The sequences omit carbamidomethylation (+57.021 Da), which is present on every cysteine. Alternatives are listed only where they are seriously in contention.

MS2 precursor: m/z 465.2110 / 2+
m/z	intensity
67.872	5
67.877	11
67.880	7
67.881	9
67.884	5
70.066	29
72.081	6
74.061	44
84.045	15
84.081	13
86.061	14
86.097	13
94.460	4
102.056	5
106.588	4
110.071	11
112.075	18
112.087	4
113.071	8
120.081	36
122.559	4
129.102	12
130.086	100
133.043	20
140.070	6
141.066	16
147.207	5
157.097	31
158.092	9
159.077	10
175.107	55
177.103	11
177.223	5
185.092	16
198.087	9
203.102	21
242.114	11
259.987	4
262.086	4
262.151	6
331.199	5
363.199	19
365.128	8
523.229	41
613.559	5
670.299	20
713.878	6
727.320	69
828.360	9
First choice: TTGFCTSR, 99%
Modified residues: only the fixed ones; Calculated mass: 928.4073 Da; Precursor mass error: +0.2 ppm; Matched intensity: 53%; Protein match: Collagen alpha-1(XI) chain (Col11a1, P20909); Order taken from the database: S7-R8
Peak annotations:
y2 262.151
y3 363.199
y4 523.229
y5 670.299
y6 727.320
y7 828.360
b2 203.102
y1-NH3 158.092
b2-H2O 185.092
b3-H2O 242.114
a1 74.061
a2 175.107
int. TG-H2O 141.066
int. TG 159.077
int. CT 262.086
int. GFC 365.128
Imm-R-NH3 112.087
Imm-F 120.081
Imm-C(cam) 133.043

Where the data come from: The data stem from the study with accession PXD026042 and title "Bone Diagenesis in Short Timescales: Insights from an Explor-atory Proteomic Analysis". Material from Rattus rattus was analysed. The sample: material: limb bone; extract: acid-insoluble guanidine hydrochloride extract. Protease used: trypsin. Instrument for these spectra: Q Exactive HF.